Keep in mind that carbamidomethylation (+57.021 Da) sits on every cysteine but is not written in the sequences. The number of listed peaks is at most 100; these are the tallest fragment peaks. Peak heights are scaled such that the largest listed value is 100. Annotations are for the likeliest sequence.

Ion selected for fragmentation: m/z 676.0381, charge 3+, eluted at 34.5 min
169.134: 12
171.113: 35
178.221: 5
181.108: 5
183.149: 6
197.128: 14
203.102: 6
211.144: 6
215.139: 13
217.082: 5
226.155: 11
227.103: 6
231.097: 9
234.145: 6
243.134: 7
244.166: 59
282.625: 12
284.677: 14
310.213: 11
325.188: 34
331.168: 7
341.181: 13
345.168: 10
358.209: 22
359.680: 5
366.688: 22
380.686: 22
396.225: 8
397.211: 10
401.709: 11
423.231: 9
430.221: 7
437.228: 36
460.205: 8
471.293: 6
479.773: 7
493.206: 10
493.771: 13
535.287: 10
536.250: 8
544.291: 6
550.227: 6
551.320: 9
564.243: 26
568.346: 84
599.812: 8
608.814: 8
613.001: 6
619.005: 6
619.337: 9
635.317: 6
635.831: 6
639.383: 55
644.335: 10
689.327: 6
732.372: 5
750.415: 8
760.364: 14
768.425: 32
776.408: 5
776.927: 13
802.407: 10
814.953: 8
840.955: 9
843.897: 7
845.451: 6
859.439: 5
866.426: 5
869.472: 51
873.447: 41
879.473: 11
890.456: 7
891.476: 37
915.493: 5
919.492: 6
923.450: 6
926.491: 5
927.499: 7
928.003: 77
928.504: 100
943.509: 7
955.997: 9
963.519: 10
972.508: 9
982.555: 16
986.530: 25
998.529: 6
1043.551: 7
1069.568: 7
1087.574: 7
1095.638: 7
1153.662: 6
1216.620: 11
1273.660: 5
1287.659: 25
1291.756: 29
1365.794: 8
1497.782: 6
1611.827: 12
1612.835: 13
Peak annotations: no assignments
Shortlist: no reliable match

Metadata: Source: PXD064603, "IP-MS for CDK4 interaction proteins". Sampled organism(s): Homo sapiens. Proteins were digested with trypsin. Acquisition details: instrument Orbitrap Fusion Lumos, fragmentation HCD.